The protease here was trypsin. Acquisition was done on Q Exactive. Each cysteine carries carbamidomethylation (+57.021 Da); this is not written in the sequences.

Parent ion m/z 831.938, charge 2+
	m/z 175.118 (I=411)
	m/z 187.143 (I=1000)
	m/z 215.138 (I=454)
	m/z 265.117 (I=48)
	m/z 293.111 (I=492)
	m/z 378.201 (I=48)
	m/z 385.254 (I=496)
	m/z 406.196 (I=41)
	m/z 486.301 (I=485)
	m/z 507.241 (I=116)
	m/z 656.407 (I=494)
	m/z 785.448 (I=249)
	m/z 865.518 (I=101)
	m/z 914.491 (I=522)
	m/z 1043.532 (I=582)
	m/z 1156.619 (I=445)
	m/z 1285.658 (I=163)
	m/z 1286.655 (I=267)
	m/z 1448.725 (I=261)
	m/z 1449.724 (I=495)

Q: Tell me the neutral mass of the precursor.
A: That works out to 1661.861 Da: (m/z − 1.00728) × 2.

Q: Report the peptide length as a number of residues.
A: It has 14 residues.

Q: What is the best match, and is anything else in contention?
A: TIYELEEEGITPIR
Estimated confidence: 0.90
Other candidates: none found

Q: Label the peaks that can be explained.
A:
* 175.118 = y1
* 385.254 = y3
* 486.301 = y4
* 656.407 = y6
* 785.448 = y7
* 914.491 = y8
* 1043.532 = y9
* 1156.619 = y10
* 1285.658 = y11
* 1448.725 = y12
* 215.138 = b2
* 378.201 = b3
* 507.241 = b4
* 187.143 = a2
* 265.117 = internal YE-CO
* 293.111 = internal YE
* 406.196 = internal IYE

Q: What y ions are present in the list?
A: y1, y3, y4, y6, y7, y8, y9, y10, y11 and y12.

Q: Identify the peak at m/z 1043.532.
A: At m/z 1043.532 the ion is y9, which denotes the last 9 residues (EEEGITPIR), charge 1+.

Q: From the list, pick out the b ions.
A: b2, b3 and b4.